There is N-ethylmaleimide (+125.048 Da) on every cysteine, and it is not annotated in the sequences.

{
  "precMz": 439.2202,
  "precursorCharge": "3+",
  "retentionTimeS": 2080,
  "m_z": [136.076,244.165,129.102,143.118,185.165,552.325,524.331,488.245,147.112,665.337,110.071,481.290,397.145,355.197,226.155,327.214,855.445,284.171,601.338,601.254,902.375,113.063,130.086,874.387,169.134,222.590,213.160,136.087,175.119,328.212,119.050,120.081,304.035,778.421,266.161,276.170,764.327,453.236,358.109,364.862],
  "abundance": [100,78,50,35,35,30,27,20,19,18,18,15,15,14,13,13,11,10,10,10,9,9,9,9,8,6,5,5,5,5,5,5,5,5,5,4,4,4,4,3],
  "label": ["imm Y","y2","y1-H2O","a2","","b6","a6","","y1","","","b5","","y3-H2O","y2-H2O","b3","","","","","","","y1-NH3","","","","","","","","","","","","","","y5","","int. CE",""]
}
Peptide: GIRPGAYCEPK
ID confidence: 99%
Could also be: none
Molecular formula: C58H90N16O17S
Calculated mass: 1314.6391 Da
Precursor mass error: -0.2 ppm
Bonds covered: 5 of 10
Taxon: Escherichia coli

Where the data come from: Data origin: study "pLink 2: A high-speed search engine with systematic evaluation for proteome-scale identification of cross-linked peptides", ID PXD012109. This sample is of Escherichia coli origin. Recorded for this sample: material: periplasmic proteins; medium: M9 medium; mixed: unlabeled and 15N-labeled cells; fraction: 7. The peptides come from proteins digested with trypsin. Instrument: Q Exactive; fragmentation: HCD.